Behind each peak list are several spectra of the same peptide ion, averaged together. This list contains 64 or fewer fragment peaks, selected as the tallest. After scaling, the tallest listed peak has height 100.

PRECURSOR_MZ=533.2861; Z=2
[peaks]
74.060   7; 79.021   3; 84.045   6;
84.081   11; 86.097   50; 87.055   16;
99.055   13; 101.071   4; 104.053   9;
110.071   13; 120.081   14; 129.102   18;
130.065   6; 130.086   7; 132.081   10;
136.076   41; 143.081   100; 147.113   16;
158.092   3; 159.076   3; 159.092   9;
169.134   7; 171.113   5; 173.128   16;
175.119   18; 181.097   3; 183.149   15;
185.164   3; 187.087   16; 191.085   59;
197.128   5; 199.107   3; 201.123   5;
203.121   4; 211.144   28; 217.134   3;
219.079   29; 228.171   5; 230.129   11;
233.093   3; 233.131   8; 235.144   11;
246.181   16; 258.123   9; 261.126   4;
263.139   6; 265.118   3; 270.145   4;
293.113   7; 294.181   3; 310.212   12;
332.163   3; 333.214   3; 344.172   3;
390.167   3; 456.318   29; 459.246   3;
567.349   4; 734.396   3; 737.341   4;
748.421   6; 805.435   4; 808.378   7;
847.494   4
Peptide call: SMVYEPLVK
Confidence in the match: 99%
Modified residues: none
Formula: C49H80N10O14S
Share of listed intensity explained: 43%
Bonds covered: 5 of 8
Order not shown by the fragments: S1-M2, Y4-E5, P6-L7
Annotation:
84.05 immonium E-H2O
84.08 immonium K-NH3
86.10 immonium L/I
104.05 immonium M
129.10 y(1)-H2O
130.09 y(1)-NH3
136.08 immonium Y
147.11 y(1)
191.09 a(2)
219.08 b(2)
228.17 y(2)-H2O
246.18 y(2)
310.21 int. PLV
390.17 int. YEP
456.32 y(4)
567.35 y(5)-H2O
748.42 y(6)
847.49 y(7)

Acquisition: Species of origin: Escherichia coli. Fragmentation | HCD.